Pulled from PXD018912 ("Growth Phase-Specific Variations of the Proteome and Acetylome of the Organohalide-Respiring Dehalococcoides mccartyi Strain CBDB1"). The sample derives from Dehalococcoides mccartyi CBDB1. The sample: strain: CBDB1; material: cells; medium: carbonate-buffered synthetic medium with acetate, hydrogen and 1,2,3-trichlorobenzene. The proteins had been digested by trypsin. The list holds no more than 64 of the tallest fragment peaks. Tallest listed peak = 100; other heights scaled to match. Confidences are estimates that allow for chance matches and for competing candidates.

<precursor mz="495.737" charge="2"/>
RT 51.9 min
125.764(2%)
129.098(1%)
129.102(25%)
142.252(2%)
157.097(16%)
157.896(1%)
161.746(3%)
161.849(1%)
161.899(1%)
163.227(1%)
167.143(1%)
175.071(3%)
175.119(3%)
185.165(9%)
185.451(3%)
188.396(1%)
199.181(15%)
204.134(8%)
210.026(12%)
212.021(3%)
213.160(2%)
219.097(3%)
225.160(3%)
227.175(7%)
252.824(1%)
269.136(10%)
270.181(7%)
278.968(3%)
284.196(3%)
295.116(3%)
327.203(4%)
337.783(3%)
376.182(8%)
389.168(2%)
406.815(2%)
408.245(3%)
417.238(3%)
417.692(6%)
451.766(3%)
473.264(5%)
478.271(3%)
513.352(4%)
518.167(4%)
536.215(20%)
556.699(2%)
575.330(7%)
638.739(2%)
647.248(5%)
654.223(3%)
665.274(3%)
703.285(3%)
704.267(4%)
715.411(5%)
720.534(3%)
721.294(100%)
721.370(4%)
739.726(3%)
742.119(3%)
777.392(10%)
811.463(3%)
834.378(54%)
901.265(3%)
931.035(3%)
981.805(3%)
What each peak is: 204.13 [y2 +GK], 376.18 [y4 +GD], 536.22 [y5 +C[+57.0215]], 721.29 [y7 +GQ], 834.38 [y8 +L], 417.69 [y8++], 157.10 [b1 +[+43.0058]-L], 270.18 [b2 +L], 327.20 [b3 +G], 647.25 [y6-NH3], 703.29 [y7-H2O], 704.27 [y7-NH3], 129.10 [a1]
Suggested sequence: [+43.0058]-LLGQC[+57.0215]GDGK 0.80; alternatively other 0.20